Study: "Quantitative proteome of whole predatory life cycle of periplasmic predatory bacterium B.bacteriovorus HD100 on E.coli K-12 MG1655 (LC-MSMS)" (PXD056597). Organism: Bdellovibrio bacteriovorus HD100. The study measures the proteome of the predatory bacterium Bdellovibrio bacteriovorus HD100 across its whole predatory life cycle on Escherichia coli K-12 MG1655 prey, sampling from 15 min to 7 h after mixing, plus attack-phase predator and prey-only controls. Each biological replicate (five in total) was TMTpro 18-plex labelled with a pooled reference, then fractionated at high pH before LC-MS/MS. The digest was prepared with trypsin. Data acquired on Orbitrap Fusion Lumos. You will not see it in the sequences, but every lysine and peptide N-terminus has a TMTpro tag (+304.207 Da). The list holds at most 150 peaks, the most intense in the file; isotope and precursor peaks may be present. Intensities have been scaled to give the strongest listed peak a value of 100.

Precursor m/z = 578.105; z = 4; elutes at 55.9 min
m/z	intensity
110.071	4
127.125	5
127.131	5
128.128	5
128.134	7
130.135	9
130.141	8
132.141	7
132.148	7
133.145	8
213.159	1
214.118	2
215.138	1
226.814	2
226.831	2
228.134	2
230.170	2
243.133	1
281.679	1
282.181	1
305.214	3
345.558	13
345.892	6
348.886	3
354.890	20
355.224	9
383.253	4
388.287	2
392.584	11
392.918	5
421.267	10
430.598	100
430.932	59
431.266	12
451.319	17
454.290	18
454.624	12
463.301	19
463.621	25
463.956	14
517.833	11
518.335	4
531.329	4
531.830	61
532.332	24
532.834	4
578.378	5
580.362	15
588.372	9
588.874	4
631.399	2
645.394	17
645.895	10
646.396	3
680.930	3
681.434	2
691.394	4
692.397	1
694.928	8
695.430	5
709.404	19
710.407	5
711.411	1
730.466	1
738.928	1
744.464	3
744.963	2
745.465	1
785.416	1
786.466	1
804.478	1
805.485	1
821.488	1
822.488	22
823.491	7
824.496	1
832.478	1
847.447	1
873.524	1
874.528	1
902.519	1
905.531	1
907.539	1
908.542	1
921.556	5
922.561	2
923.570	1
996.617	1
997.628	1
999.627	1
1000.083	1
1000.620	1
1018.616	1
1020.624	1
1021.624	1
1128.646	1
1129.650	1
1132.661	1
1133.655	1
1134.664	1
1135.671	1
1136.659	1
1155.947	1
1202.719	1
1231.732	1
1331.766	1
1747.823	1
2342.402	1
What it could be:
  KTSHINVVLEEK, 99%
Modifications: only the fixed ones
Chemical formula: C85[13C]21H180N20[15N]6O29
Calculated mass: 2308.3936 Da
Share of listed intensity explained: 83%
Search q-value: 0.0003
Organism: Bdellovibrio bacteriovorus
Neutral mass: 2308.391 Da
What each peak is: 110.071 (imm H), 127.125 (tag reporter), 127.131 (tag reporter), 128.128 (tag reporter), 128.134 (tag reporter), 130.135 (tag reporter), 130.141 (tag reporter), 132.141 (tag reporter), 132.148 (tag reporter), 133.145 (tag reporter), 213.159 (internal VL), 214.118 (internal NV), 215.138 (internal LE-CO), 228.134 (internal IN), 243.133 (internal LE), 281.679 (y2-H2O++), 282.181 (y2-H2O++ isotope), 305.214 (intact tag), 354.890 (b4+++), 355.224 (b4+++ isotope), 392.584 (b5+++), 392.918 (b5+++ isotope), 430.598 (b6+++), 430.932 (b6+++ isotope), 431.266 (b6+++ 2nd isotope), 451.319 (y1), 463.301 (b3++), 463.621 (b7+++), 463.956 (b7+++ isotope), 531.830 (b4++), 532.332 (b4++ isotope), 532.834 (b4++ 2nd isotope), 580.362 (y2), 588.372 (b5++), 588.874 (b5++ isotope), 645.394 (b6++), 645.895 (b6++ isotope), 646.396 (b6++ 2nd isotope), 691.394 (y3-H2O), 692.397 (y3-H2O isotope), 694.928 (b7++), 695.430 (b7++ isotope), 709.404 (y3), 710.407 (y3 isotope), 711.411 (y3 2nd isotope), 744.464 (b8++), 744.963 (b8++ isotope), 745.465 (b8++ 2nd isotope), 804.478 (y4-H2O), 805.485 (y4-H2O isotope), 822.488 (y4), 823.491 (y4 isotope), 824.496 (y4 2nd isotope), 921.556 (y5), 922.561 (y5 isotope), 923.570 (y5 2nd isotope), 1020.624 (y6), 1021.624 (y6 isotope), 1134.664 (y7), 1135.671 (y7 isotope)